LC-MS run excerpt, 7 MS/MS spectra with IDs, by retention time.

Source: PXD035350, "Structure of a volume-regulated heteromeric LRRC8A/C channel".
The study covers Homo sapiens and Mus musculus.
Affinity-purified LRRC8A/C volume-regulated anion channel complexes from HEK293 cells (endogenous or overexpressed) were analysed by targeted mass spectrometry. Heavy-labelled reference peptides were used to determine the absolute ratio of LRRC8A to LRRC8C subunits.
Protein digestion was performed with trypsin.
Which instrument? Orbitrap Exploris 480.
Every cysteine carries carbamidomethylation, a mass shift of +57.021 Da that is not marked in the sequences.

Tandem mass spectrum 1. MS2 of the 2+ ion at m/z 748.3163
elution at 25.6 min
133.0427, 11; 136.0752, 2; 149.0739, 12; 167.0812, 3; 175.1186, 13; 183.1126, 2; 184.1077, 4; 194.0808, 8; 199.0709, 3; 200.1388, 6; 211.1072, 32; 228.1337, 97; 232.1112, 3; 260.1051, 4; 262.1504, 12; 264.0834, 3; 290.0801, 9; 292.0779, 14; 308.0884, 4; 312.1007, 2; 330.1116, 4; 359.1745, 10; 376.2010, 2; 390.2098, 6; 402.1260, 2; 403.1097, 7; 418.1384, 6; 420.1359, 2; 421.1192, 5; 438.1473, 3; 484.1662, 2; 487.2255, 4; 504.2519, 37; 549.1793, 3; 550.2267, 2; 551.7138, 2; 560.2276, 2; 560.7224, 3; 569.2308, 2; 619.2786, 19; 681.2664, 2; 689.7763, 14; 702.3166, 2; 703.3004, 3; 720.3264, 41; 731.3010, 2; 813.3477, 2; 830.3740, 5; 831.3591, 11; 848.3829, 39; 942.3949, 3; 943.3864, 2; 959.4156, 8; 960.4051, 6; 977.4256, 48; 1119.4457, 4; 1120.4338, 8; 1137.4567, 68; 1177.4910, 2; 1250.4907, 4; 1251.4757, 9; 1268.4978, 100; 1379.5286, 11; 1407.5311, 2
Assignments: 175.1186 (y1), 262.1504 (y2), 390.2098 (y3), 504.2519 (y4), 619.2786 (y5), 720.3264 (y6), 848.3829 (y7), 977.4256 (y8), 1137.4567 (y9), 569.2308 (y9++), 1268.4978 (y10), 228.1337 (b2), 359.1745 (b3), 487.2255 (y4-NH3), 702.3166 (y6-H2O), 703.3004 (y6-NH3), 830.3740 (y7-H2O), 831.3591 (y7-NH3), 959.4156 (y8-H2O), 960.4051 (y8-NH3), 1119.4457 (y9-H2O), 1120.4338 (y9-NH3), 560.2276 (y9-H2O++), 560.7224 (y9-NH3++), 1250.4907 (y10-H2O), 1251.4757 (y10-NH3), 1379.5286 (y11-NH3), 689.7763 (y11-H2O++), 211.1072 (b2-NH3), 200.1388 (a2), 232.1112 (int QM-CO), 260.1051 (int QM), 264.0834 (int MC-CO), 290.0801 (int CE), 292.0779 (int MC), 403.1097 (int MCE-H2O), 418.1384 (int CEQ), 420.1359 (int QMC), 421.1192 (int MCE), 549.1793 (int QMCE), 133.0427 (imm C(cam))
Shortlist:
- VQMCEQTDNQSR, 99%
Formula: C56H94N20O24S2 | Calculated monoisotopic mass: 1494.6191 Da | Source protein: Nuclear pore complex protein Nup133 (NUP133, Q8WUM0) | Residues the ladder does not order: V1-Q2

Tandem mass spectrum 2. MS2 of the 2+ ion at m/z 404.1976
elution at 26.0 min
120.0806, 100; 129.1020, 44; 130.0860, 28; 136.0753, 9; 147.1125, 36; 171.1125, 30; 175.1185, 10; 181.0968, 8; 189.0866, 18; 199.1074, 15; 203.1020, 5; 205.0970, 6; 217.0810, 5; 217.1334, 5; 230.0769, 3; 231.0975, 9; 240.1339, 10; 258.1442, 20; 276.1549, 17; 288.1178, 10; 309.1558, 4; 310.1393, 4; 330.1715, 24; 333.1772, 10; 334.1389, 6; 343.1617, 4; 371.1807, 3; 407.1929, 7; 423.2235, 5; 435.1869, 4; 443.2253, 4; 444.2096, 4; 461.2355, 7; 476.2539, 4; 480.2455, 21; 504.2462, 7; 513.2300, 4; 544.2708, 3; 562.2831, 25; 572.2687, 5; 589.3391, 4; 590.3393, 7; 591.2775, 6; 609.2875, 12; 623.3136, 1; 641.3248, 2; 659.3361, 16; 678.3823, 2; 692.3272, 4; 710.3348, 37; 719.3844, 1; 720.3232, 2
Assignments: 147.1125 (y1), 276.1549 (y2), 423.2235 (y3), 480.2455 (y4), 609.2875 (y5), 710.3348 (y6), 199.1074 (b2), 129.1020 (y1-H2O), 130.0860 (y1-NH3), 258.1442 (y2-H2O), 591.2775 (y5-H2O), 692.3272 (y6-H2O), 181.0968 (b2-H2O), 310.1393 (b3-H2O), 171.1125 (a2), 203.1020 (int TE-CO), 205.0970 (int GF), 231.0975 (int TE), 288.1178 (int TEG), 334.1389 (int EGF), 435.1869 (int TEGF), 120.0806 (imm F)
Shortlist:
- PTEGFEK, 99%
Formula: C36H54N8O13 | Calculated monoisotopic mass: 806.3810 Da | Residues the ladder does not order: none

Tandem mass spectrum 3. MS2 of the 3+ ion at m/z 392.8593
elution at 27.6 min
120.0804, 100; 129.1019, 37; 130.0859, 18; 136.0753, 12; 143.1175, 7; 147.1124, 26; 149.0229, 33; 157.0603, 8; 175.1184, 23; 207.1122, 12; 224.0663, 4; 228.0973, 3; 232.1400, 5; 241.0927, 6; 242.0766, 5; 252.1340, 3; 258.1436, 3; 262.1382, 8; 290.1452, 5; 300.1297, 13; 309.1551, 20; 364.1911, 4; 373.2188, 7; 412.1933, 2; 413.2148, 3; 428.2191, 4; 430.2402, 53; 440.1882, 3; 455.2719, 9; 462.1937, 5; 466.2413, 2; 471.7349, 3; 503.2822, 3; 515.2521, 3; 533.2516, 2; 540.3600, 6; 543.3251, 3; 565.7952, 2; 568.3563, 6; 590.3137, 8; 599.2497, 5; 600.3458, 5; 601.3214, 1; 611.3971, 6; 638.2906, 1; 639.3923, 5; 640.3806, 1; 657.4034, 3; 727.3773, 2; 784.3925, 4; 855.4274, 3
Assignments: 147.1124 (y1), 262.1382 (y2), 503.2822 (y4), 590.3137 (y5), 727.3773 (y6), 364.1911 (y6++), 784.3925 (y7), 855.4274 (y8), 428.2191 (y8++), 471.7349 (y9++), 515.2521 (y10++), 129.1019 (y1-H2O), 130.0859 (y1-NH3), 207.1122 (a2), 466.2413 (int HSLQ), 120.0804 (imm F)
Shortlist:
- FSSAGHSLQDK, 99%
Formula: C50H77N15O18 | Calculated monoisotopic mass: 1175.5571 Da | Source protein: Centrosomal protein of 85 kDa (CEP85, Q6P2H3) | Residues the ladder does not order: L8-Q9

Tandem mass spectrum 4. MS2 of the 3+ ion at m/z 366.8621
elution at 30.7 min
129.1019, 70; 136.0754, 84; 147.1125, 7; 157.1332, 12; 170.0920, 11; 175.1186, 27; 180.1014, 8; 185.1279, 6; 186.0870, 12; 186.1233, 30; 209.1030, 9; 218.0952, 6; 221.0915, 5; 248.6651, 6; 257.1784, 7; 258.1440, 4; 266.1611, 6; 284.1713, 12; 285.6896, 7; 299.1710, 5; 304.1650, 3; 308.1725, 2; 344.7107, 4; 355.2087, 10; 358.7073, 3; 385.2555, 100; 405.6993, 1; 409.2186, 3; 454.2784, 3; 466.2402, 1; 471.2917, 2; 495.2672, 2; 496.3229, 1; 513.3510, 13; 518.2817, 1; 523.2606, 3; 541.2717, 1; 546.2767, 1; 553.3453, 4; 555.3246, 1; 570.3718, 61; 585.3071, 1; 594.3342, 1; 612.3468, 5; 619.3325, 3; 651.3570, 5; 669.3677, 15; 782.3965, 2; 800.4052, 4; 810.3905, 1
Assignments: 147.1125 (y1), 284.1713 (y2), 355.2087 (y3), 454.2784 (y4), 555.3246 (y5), 612.3468 (y6), 669.3677 (y7), 800.4052 (y8), 185.1279 (b2), 299.1710 (b3), 129.1019 (y1-H2O), 266.1611 (y2-H2O), 594.3342 (y6-H2O), 651.3570 (y7-H2O), 782.3965 (y8-H2O), 157.1332 (a2)
Shortlist:
- LANMGGTVAHK, 99%
Formula: C46H79N15O14S | Calculated monoisotopic mass: 1097.5652 Da | Residues the ladder does not order: L1-A2

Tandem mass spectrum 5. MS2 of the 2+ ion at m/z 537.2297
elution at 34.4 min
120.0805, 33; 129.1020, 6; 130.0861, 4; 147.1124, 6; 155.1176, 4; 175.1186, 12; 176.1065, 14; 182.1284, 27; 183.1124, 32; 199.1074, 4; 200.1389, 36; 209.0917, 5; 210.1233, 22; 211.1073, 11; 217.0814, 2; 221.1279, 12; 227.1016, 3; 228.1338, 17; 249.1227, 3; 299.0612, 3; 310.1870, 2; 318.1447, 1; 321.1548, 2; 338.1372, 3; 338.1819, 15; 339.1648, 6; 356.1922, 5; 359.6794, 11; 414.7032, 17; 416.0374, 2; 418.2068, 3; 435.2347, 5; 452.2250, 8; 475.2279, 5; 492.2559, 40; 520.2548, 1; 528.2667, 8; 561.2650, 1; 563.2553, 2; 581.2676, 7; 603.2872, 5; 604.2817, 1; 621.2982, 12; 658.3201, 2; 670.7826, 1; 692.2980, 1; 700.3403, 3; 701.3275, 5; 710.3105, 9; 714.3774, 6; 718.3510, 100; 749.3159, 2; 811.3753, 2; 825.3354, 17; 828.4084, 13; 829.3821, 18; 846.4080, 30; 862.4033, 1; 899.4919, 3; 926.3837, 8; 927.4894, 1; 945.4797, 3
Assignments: 175.1186 (y1), 452.2250 (y4), 581.2676 (y5), 710.3105 (y6), 825.3354 (y7), 926.3837 (y8), 249.1227 (b2), 563.2553 (y5-H2O), 692.2980 (y6-H2O), 221.1279 (a2), 120.0805 (imm F)
Shortlist:
- FTDEEGYGR, 95%
Formula: C46H64N12O18 | Calculated monoisotopic mass: 1072.4462 Da | Residues the ladder does not order: G6-G8

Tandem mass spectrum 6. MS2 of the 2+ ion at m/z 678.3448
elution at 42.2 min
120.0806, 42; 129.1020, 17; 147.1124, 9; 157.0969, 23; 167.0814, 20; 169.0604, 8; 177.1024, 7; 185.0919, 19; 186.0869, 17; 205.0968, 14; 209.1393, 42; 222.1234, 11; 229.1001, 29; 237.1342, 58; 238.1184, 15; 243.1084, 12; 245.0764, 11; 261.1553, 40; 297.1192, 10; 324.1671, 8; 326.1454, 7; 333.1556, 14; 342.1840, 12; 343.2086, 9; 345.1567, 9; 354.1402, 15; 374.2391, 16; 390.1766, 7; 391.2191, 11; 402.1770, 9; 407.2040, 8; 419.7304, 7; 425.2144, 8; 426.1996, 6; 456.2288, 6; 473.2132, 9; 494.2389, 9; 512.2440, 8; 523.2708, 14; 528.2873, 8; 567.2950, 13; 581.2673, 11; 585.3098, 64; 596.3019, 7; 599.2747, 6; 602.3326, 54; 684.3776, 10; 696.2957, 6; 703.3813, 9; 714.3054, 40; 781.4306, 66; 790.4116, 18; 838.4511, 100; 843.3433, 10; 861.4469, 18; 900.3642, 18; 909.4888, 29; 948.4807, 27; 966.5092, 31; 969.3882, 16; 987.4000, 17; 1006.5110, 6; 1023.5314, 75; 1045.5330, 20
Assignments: 343.2086 (y3), 528.2873 (y5), 585.3098 (y6), 684.3776 (y7), 781.4306 (y8), 391.2191 (y8++), 838.4511 (y9), 419.7304 (y9++), 909.4888 (y10), 966.5092 (y11), 1023.5314 (y12), 205.0968 (b2), 333.1556 (b3), 390.1766 (b4), 1006.5110 (y12-NH3), 596.3019 (y14-NH3++), 177.1024 (a2), 186.0869 (int GGA), 243.1084 (int GQG), 120.0806 (imm F)
Shortlist:
- FGQGGAGPVGGQGPR[+14.0157], 85%
Formula: C58H90N20O18 | Calculated monoisotopic mass: 1354.6742 Da | Residues the ladder does not order: F1-G2, G11-Q12, G13-R15

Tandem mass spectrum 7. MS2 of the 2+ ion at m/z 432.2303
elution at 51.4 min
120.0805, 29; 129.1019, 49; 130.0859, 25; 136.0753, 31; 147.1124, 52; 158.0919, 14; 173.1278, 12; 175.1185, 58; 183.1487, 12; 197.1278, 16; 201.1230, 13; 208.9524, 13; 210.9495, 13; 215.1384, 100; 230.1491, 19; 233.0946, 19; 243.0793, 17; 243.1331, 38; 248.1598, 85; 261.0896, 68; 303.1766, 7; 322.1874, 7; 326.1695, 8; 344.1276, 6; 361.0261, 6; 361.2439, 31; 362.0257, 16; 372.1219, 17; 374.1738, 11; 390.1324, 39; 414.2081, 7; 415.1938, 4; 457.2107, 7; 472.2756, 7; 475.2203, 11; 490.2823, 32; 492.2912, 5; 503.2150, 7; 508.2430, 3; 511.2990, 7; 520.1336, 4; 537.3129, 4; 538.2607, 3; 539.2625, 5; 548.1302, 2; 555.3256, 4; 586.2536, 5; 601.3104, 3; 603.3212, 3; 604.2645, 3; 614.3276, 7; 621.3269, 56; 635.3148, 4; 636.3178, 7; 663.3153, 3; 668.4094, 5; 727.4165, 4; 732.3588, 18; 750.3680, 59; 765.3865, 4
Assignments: 147.1124 (y1), 248.1598 (y2), 361.2439 (y3), 490.2823 (y4), 621.3269 (y5), 750.3680 (y6), 243.1331 (b2), 374.1738 (b3), 503.2150 (b4), 129.1019 (y1-H2O), 130.0859 (y1-NH3), 230.1491 (y2-H2O), 472.2756 (y4-H2O), 603.3212 (y5-H2O), 732.3588 (y6-H2O), 215.1384 (a2), 475.2203 (a4), 233.0946 (int EM-CO), 243.0793 (int EM-H2O), 261.0896 (int EM), 372.1219 (int EME-H2O), 390.1324 (int EME)
Shortlist:
- IEMEITK, 99%
Formula: C37H66N8O13S | Calculated monoisotopic mass: 862.4470 Da | Residues the ladder does not order: none